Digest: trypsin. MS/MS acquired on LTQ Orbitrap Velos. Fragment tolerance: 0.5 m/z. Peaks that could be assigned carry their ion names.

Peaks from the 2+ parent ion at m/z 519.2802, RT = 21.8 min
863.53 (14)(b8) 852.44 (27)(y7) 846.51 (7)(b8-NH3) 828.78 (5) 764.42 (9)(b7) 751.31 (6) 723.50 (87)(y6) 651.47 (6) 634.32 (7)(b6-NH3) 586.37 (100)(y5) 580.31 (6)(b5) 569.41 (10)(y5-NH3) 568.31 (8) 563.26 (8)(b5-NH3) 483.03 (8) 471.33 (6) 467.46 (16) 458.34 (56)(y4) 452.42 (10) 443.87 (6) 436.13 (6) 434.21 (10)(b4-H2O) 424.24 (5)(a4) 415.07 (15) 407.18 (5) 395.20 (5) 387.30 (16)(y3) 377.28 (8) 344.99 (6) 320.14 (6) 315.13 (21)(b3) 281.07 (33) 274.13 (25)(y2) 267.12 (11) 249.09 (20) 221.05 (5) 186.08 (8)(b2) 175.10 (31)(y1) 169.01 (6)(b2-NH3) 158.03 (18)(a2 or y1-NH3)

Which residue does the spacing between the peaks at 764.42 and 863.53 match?
It works out to 99.11, which fits valine (V) (residue mass 99.07).

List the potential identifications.
1) NAEHQALVR [99%]